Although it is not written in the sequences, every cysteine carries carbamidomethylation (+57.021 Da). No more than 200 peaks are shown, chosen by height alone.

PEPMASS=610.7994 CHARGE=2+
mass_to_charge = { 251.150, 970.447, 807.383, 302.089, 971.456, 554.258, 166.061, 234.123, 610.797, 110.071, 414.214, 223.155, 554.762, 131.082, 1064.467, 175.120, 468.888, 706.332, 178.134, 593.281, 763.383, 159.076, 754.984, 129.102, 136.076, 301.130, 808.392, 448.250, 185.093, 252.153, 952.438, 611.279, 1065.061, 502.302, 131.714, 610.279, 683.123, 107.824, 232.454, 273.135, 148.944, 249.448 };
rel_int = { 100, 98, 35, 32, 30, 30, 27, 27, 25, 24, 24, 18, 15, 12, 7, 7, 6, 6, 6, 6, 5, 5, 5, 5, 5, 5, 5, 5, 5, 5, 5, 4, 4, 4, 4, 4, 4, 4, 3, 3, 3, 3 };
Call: LHYTEEVSSR [99%]
PTMs: none
Molecular formula: C52H81N15O19
Monoisotopic mass: 1219.5833 Da
Error: +0.8 ppm
Share of listed intensity explained: 71%
Bonds covered: 6 of 9
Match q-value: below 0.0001
Residues the ladder does not order: V7-S9
Ions assigned:
y1: 175.120
y4: 448.250
y6: 706.332
y7: 807.383
y8: 970.447
y9^2: 554.258
b2: 251.150
b3: 414.214
y8-18: 952.438
a2: 223.155
p^2: 610.797
int(HY-28): 273.135
int(HY): 301.130
immonium H: 110.071
immonium Y: 136.076
b2+i: 252.153
y9^2+i: 554.762
y7+i: 808.392
y8+i: 971.456

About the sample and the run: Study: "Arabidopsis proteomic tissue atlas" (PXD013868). Sample source (organism): Arabidopsis thaliana. Sample details: strain: Columbia-0; genotype: wild type. Peptides were produced with trypsin as the protease. The fragmentation method was HCD, and the measurements were made on Q Exactive HF.